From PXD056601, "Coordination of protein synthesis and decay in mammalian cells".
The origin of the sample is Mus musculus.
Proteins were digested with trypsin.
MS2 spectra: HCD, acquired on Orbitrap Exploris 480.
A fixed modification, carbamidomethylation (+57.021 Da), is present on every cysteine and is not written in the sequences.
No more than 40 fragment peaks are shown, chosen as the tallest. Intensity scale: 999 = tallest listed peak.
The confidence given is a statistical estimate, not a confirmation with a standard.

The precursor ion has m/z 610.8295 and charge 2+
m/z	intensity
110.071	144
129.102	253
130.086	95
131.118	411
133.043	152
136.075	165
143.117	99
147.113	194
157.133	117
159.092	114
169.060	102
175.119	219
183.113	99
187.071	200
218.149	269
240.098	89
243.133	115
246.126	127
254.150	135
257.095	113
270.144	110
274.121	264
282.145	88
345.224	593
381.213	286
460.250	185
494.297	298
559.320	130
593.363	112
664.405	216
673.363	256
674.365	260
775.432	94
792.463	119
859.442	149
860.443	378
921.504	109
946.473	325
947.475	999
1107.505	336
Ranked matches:
  EGLEQAVLYAK	high
Modified residues: none
Theoretical neutral mass: 1219.6449 Da
Precursor error: -0.3 ppm
Intensity explained: 31%
Cleavages seen: 9 of 10
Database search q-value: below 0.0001
Order not shown by the fragments: E1-G2
Annotated peaks: 147.113 [y1 +K] | 218.149 [y2 +A] | 381.213 [y3 +Y] | 494.297 [y4 +L] | 593.363 [y5 +V] | 664.405 [y6 +A] | 792.463 [y7 +Q] | 921.504 [y8 +E] | 187.071 [b2 +EG] | 129.102 [y1-18] | 130.086 [y1-17] | 775.432 [y7-17] | 169.060 [b2-18] | 282.145 [b3-18] | 136.075 [imm(Y)]
Likely also present: ICSWNVDGLR, 2+, precursor 610.30. Ions: 175.119 [y1] | 274.121 [b2] | 345.224 [y3] | 460.250 [y4] | 559.320 [y5] | 673.363 [y6] | 859.442 [y7] | 946.473 [y8]